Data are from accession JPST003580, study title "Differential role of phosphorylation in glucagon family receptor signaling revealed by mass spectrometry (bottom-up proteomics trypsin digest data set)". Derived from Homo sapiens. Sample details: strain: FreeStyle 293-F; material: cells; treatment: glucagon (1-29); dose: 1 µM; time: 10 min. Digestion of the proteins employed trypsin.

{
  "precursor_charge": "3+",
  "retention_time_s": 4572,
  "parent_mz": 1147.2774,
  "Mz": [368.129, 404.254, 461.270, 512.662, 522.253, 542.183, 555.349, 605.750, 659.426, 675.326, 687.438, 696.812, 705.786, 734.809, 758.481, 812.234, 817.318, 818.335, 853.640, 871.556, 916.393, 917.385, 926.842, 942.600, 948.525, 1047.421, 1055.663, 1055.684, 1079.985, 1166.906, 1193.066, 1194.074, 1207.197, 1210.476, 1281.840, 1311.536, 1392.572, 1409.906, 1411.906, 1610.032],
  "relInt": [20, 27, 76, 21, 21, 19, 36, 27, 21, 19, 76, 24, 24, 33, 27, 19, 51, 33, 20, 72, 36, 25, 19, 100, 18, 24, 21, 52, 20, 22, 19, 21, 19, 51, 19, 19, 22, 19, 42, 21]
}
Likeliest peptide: [+57.0215]-M[+15.9949]YSSFQVMYTVGYSLSLGALLLALAILGGLSK
Match confidence: 75%
Not ruled out: another sequence or form (25%)
Matched peaks: b2 (368.129), y4 (404.254), y5 (461.270), b4 (542.183), y7 (687.438), y8 (758.481), b6 (817.318), y9 (871.556), b7 (916.393), y10 (942.600), b8 (1047.421), y11 (1055.684), b9 (1210.476), y13 (1281.840), b10 (1311.536), b11-H2O (1392.572), y15 (1409.906), y17 (1610.032)